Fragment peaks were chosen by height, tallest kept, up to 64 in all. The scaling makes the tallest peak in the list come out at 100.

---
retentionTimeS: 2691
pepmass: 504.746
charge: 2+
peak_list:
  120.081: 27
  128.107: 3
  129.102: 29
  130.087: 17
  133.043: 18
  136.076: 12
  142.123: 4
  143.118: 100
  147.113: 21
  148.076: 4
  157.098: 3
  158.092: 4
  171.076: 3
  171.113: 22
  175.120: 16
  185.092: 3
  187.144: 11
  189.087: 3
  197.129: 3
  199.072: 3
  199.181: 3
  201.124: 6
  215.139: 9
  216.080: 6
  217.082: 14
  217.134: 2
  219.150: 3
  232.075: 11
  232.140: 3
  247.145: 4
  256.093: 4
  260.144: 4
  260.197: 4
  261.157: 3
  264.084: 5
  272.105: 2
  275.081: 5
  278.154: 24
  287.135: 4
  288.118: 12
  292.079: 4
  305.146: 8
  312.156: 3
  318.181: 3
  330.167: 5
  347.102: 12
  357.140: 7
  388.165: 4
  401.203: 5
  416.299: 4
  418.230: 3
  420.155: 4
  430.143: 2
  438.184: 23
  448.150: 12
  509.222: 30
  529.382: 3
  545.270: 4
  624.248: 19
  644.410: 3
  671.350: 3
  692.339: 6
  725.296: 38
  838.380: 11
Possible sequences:
1. GIITDAC(+57.02)MK, almost certain
Modifications: carbamidomethylation on C7; Formula: C41H73N11O14S2; Calculated monoisotopic mass: 1007.4780 Da; Bond coverage: 7 of 8; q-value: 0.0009; From protein: Dihydrolipoyl dehydrogenase (lpdA, Q73M80); Position in protein: 277-285; Protein's organism: Treponema denticola; Neutral mass: 1007.477 Da; Residues the ladder does not order: G1-I2
Identified fragments: 129.102: y1-H2O; 130.087: y1-NH3; 133.043: immonium C(cam); 143.118: a2; 147.113: y1; 171.113: b2; 187.144: int. IT-CO; 189.087: int. TD-CO; 197.129: int. IT-H2O; 199.072: int. TD-H2O; 215.139: int. IT; 217.082: int. TD; 232.075: int. AC(+57.02); 260.144: y2-H2O; 264.084: int. C(+57.02)M-CO; 278.154: y2; 288.118: int. TDA; 292.079: int. C(+57.02)M; 312.156: int. ITD-H2O; 330.167: int. ITD; 347.102: int. DAC(+57.02); 401.203: int. ITDA; 438.184: y3; 448.150: int. TDAC(+57.02); 509.222: y4; 624.248: y5; 725.296: y6; 838.380: y7

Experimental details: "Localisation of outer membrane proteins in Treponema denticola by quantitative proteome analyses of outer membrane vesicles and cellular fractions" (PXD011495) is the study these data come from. Sampled organism(s): Treponema denticola ATCC 35405. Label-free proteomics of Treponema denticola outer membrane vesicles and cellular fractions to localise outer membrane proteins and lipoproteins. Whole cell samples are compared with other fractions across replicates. Conditions of this sample: strain: ATCC 35405. The protease used was trypsin. Precursors were fragmented using HCD; instrument: Q Exactive.